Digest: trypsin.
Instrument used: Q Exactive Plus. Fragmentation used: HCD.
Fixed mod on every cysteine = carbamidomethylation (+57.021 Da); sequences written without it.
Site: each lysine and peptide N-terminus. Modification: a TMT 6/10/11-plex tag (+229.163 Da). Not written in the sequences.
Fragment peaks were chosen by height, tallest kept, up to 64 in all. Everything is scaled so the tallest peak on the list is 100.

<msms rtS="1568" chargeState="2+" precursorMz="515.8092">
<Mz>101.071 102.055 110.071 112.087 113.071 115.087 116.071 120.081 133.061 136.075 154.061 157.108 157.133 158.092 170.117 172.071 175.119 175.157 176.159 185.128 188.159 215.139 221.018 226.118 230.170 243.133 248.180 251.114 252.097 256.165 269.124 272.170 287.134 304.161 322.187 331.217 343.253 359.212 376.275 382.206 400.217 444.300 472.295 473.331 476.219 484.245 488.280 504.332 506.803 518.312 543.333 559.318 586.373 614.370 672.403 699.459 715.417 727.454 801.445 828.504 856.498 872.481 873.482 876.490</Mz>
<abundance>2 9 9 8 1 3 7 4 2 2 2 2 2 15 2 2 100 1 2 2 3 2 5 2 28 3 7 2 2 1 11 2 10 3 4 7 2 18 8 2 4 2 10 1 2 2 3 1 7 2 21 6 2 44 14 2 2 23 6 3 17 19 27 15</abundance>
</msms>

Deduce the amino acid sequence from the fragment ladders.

Precursor m/z = 515.8092, charge = 2+, neutral mass = 1029.604 Da.

From a start of water plus a proton (19.018), the y ions read from the C-terminal end:
y1 175.119: +156.101 = R
y2 304.161: +129.042 = E
y4 488.280: +184.119 = maybe A + L/I; order not shown
y5 559.318: +71.038 = A
y6 672.403: +113.085 = L/I
The last y ion falls 358.21 short of MH+, which corresponds to E with the terminal +229.16

We read the b series from the N-terminus, starting from a proton (1.007):
b1 359.212: +358.205 = E with the terminal +229.16
b2 472.295: +113.083 = L/I
b3 543.333: +71.038 = A
b4 614.370: +71.037 = A
b5 727.454: +113.084 = L/I
b6 856.498: +129.044 = E
Last b ion to MH+ minus water: 156.10 = R

Answer: the peptide is ELAALER, with calculated mass 1029.602 Da. Caveat: nothing in these steps tells L from I.

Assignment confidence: high, 99%
Labelled peaks: 102.055 immonium E | 112.087 immonium R-NH3 | 157.108 y1-H2O | 157.133 int(LA-CO) | 158.092 y1-NH3 | 175.119 y1 | 185.128 int(LA) | 215.139 int(LE-CO) | 230.170 tag ion | 243.133 int(LE) | 256.165 int(LAA) | 287.134 y2-NH3 | 304.161 y2 | 331.217 a1 | 359.212 b1 | 400.217 y3-NH3 | 444.300 a2 | 472.295 b2 | 488.280 y4 | 506.803 precursor-H2O++ | 543.333 b3 | 559.318 y5 | 586.373 a4 | 614.370 b4 | 672.403 y6 | 699.459 a5 | 727.454 b5 | 828.504 a6 | 856.498 b6